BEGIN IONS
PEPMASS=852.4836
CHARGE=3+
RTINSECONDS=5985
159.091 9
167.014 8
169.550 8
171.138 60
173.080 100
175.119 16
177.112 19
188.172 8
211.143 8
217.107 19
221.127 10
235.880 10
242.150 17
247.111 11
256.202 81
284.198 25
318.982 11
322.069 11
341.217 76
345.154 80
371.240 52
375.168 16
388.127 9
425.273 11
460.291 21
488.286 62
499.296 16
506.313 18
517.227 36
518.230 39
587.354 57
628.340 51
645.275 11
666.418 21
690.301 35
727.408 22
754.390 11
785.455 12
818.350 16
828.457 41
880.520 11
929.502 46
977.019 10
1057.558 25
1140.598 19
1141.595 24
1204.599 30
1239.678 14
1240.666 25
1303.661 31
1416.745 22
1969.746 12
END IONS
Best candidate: (+57.02)-IIGFVPTILQIVM(+15.99)QTTVEQPVR
ID confidence: 75%
Peak identities: a2 at 256.202 | b3 at 341.217 | b4 at 488.286 | b5 at 587.354 | y3 at 371.240 | y5 at 628.340 | y8 at 929.502 | y7 at 828.457 | y11 at 1303.661 | y10 at 1204.599 | y9 at 1057.558 | b2 at 284.198 | y10-CH4SO iso1 at 1141.595 | y12 at 1416.745 | y6 at 727.408 | int(PTILQI) at 666.418 | a4 at 460.291 | y10-CH4SO at 1140.598 | int(LQ) at 242.150 | y1 at 175.119 | int(VM(+15.99)Q) at 375.168 | y4 at 499.296 | b7 at 785.455 | int(VM(+15.99)) at 247.111 | b8-H2O at 880.520 | int(PTIL) at 425.273

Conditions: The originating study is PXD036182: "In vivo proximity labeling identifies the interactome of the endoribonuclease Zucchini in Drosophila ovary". organism=Drosophila melanogaster. Sample conditions: material: ovary; extract: streptavidin-enriched biotinylated peptides. Proteolytic enzyme: trypsin. For these measurements the instrument was Orbitrap Eclipse and fragmentation was done by HCD.